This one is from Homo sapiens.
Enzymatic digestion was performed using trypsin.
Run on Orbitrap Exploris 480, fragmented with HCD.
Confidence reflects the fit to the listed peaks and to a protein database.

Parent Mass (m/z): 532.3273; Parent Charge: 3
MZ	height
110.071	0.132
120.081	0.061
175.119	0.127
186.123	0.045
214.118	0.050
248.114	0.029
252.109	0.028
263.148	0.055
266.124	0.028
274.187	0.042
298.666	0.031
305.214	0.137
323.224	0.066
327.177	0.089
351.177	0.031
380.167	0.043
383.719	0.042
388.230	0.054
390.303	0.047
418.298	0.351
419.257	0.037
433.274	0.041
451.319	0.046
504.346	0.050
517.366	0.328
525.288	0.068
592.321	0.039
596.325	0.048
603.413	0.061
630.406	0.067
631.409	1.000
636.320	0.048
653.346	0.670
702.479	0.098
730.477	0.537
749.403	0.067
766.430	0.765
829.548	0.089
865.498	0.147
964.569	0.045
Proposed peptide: [+304.2071]-LVNVVLGAHNVR
Assignment confidence: high, 99%
Molecular formula: C65[13C]7H124N20[15N]2O18 | Matched intensity: 92% | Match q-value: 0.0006 | Protein: Myeloblastin (PRTN3, P24158) | Residues: 80-91 | Species: Homo sapiens
Interpreted peaks: 175.119 y1 | 274.187 y2 | 388.230 y3 | 525.288 y4 | 263.148 y4 2+ | 596.325 y5 | 298.666 y5 2+ | 653.346 y6 | 327.177 y6 2+ | 766.430 y7 | 383.719 y7 2+ | 865.498 y8 | 964.569 y9 | 418.298 b1 | 517.366 b2 | 631.409 b3 | 730.477 b4 | 829.548 b5 | 636.320 y6-NH3 | 749.403 y7-NH3 | 390.303 a1 | 603.413 a3 | 702.479 a4 | 186.123 internal VN-CO | 214.118 internal VN | 252.109 internal HN | 266.124 internal GAH | 351.177 internal HNV | 380.167 internal GAHN | 110.071 immonium H | 305.214 cleaved tag